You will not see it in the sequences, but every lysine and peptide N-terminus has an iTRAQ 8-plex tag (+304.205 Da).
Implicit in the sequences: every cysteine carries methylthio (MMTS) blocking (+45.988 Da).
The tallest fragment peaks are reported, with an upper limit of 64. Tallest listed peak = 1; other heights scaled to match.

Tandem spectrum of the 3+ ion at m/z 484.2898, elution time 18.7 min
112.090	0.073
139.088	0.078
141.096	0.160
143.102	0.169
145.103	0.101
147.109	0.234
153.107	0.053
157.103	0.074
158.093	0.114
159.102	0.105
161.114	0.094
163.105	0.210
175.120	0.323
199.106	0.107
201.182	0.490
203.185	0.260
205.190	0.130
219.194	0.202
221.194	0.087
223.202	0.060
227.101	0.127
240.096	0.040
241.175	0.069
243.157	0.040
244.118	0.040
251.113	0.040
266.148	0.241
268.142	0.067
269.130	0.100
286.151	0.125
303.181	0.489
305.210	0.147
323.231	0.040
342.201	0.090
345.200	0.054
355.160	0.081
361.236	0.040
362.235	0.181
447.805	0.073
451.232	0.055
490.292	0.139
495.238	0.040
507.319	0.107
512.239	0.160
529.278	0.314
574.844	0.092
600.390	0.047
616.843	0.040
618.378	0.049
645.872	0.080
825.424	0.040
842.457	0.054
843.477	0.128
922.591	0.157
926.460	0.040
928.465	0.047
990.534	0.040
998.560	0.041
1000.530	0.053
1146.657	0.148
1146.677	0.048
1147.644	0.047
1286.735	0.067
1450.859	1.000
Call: GQKPEQR
Est. probability: 95%
Modifications: only the fixed ones
Molecular formula: C48[13C]14H107N19[15N]2O18
Intensity explained: 39%
Measured neutral mass: 1449.848 Da
Labelled peaks:
precursor 1450.859
y2 303.181
y1 175.120
y4 529.278
b1 362.235
y4-NH3 512.239
b3 922.591
b2 490.292
y2-NH3 286.151
y1-NH3 158.093
b5²⁺ 574.844
int PEQ 355.160

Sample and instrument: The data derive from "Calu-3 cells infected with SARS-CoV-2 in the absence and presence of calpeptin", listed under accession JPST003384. Species: Homo sapiens. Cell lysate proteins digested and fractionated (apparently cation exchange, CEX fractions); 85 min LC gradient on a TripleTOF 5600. Sample conditions: strain: Calu-3; material: cells. The proteins were cleaved with trypsin. Acquisition instrument: TripleTOF 5600.